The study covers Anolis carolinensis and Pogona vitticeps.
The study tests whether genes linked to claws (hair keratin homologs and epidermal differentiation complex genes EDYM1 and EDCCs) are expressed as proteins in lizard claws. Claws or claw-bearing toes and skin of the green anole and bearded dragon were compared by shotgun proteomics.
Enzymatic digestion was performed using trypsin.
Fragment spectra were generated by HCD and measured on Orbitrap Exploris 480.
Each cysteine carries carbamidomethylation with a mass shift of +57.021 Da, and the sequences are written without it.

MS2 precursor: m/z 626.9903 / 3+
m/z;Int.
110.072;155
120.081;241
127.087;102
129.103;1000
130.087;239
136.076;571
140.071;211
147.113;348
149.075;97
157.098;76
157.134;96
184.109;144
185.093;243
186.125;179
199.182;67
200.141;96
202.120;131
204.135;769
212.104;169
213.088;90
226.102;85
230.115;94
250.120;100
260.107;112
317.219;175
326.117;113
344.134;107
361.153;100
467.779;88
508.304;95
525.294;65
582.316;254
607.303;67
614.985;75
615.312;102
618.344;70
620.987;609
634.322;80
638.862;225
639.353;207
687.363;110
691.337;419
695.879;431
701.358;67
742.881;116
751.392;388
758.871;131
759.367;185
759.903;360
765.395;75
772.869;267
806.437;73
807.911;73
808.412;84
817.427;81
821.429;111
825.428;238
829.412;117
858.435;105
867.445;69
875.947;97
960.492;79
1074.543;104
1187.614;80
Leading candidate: QTMQNLNDRLANYLGK
Estimated confidence: 0.99
Molecular formula: C79H131N25O26S; Precursor mass error: +3.9 ppm; Explained intensity: 67%; Bond coverage: 11 of 15; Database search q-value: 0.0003; Species: Pogona vitticeps; Precursor neutral mass: 1877.949 Da
Assignments: y1-H2O at 129.103; y1-NH3 at 130.087; imm. Y at 136.076; y1 at 147.113; y2-H2O at 186.125; a2 at 202.120; y2 at 204.135; b2-H2O at 212.104; b2-NH3 at 213.088; b2 at 230.115; internal MQ at 260.107; y3 at 317.219; b3-NH3 at 344.134; b3 at 361.153; y8^2 at 467.779; y9^2 at 525.294; y10^2 at 582.316; precursor-H2O^3 at 620.987; b11-H2O^2 at 634.322; y11^2 at 638.862; y12-NH3^2 at 687.363; b12-H2O^2 at 691.337; y12^2 at 695.879; y13-NH3^2 at 751.392; y13^2 at 759.903; b13-H2O^2 at 772.869; y14^2 at 825.428; b14-H2O^2 at 829.412; y15-NH3^2 at 867.445; y15^2 at 875.947